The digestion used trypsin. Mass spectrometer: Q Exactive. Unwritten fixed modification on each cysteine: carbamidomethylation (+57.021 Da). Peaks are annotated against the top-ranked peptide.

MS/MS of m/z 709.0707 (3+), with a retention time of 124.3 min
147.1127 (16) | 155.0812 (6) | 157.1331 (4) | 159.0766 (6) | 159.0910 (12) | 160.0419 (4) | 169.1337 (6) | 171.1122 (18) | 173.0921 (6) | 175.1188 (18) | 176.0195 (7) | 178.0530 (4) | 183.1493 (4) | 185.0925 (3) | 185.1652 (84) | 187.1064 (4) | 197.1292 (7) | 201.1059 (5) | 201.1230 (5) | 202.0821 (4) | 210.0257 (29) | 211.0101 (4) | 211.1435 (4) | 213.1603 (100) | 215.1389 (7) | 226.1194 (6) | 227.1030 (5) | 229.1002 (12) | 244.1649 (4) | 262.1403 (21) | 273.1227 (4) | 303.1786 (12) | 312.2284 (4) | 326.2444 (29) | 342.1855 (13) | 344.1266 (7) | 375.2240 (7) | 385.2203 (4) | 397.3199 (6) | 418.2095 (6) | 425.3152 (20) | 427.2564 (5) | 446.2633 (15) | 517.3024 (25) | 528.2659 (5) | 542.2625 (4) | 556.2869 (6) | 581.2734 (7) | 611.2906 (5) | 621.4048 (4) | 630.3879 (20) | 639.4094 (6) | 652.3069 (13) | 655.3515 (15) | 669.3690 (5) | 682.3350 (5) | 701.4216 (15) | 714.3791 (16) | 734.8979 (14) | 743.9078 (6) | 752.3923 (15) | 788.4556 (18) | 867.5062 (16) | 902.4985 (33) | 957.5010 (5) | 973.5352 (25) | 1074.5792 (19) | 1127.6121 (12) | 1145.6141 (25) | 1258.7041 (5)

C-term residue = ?
It is lysine (K).

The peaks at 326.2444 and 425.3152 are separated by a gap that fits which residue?
That is a gap of 99.0708, so it matches valine (V) (residue mass 99.0684).

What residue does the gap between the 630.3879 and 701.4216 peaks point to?
The gap equals 71.0337 and corresponds to alanine (A), which has a residue mass of 71.0371.

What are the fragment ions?
147.1127 y1 +K, 262.1403 y2 +D, 375.2240 y3 +I, 446.2633 y4 +A, 517.3024 y5 +A, 630.3879 y6 +I, 701.4216 y7 +A, 788.4556 y8 +S, 902.4985 y9 +N, 973.5352 y10 +A, 1074.5792 y11 +T, 1145.6141 y12 +A, 1258.7041 y13 +L, 743.9078 y15^2 +PM, 213.1603 b2 +LV, 326.2444 b3 +I, 425.3152 b4 +V, 639.4094 b6 +VD, 867.5062 b8 +PM, 1127.6121 y12-H2O, 734.8979 y15-H2O^2, 621.4048 b6-H2O, 185.1652 a2, 397.3199 a4, 155.0812 int(AT-H2O), 159.0766 int(SA), 173.0921 int(AT), 201.1059 int(PM-CO), 202.0821 int(NS), 229.1002 int(PM), 273.1227 int(ANS), 312.2284 int(VIV), 342.1855 int(PML), 344.1266 int(DPM), 427.2564 int(IVVD)

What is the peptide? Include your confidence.
LVIVVDPMLATANSAIAAIDK (prob. 99%)

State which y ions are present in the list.
y1, y2, y3, y4, y5, y6, y7, y8, y9, y10, y11, y12, y13 and y15.

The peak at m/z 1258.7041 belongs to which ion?
The signal at m/z 1258.7041 corresponds to y13, namely the last 13 residues (LATANSAIAAIDK), charge 1+.